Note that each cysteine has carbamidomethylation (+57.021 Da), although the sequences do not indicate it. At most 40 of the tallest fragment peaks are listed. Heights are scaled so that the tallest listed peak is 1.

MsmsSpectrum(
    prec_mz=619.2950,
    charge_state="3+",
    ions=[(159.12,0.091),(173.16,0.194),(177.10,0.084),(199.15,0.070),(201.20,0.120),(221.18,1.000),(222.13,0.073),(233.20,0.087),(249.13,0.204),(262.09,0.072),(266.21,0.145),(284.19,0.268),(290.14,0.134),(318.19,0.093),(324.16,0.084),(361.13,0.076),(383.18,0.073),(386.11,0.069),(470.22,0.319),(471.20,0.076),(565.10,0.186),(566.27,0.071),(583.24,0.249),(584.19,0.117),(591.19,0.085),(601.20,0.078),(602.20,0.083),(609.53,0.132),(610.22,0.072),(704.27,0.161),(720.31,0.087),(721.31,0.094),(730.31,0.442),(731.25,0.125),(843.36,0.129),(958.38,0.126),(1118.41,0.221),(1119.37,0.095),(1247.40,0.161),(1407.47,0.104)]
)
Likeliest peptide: TFSLCECDIFISVHK
Posterior probability: 99%
Other candidates: -
Calculated monoisotopic mass: 1854.8644 Da; Precursor mass error: -0.7 ppm; Share of listed intensity explained: 69%; Residues the ladder does not order: T1-F2, S3-L4, H14-K15
Ion assignments: 221.18 (a2); 249.13 (b2); 284.19 (y2); 383.18 (y3); 470.22 (y4); 471.20 (y4 isotope); 565.10 (y5-H2O); 583.24 (y5); 584.19 (y5 isotope); 591.19 (b5-H2O); 704.27 (y11++); 720.31 (b6-H2O); 730.31 (y6); 731.25 (y6 isotope); 843.36 (y7); 958.38 (y8); 1118.41 (y9); 1119.37 (y9 isotope); 1247.40 (y10); 1407.47 (y11)

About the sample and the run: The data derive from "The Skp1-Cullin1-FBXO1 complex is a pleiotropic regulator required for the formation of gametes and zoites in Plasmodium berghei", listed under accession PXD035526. Derived from Plasmodium berghei anka. Conditions of this sample: strain: ANKA; extract: anti-HA co-immunoprecipitation. The fragment scans are low resolution (about ±0.5 m/z).